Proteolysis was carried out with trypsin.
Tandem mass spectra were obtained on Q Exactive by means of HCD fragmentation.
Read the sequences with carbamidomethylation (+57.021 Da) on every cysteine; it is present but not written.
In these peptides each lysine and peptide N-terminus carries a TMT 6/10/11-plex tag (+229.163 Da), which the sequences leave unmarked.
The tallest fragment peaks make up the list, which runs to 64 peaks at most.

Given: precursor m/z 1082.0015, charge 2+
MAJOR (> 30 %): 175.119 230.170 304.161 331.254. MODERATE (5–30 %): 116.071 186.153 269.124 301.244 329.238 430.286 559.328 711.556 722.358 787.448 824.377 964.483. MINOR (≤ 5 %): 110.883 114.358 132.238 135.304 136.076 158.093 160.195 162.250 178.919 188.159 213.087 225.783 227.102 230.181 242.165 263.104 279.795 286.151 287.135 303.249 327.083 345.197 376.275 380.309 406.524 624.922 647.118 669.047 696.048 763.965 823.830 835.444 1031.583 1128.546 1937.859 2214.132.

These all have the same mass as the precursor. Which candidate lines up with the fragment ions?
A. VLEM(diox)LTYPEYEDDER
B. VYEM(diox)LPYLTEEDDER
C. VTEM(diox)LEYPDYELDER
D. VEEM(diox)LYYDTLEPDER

VTEM(diox)LEYPDYELDER, listed as C. b and y ions with a match: 3 for A, 3 for B, 9 for C and 3 for D.

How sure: 0.90
Interpreted peaks: 136.076 [immonium Y]; 158.093 [y1-NH3]; 175.119 [y1]; 213.087 [int(PD)]; 230.170 [intact tag]; 286.151 [y2-H2O]; 287.135 [y2-NH3]; 301.244 [a1]; 304.161 [y2]; 329.238 [b1]; 430.286 [b2]; 559.328 [b3]; 722.358 [b4]; 824.377 [y6]; 835.444 [b5]; 964.483 [b6]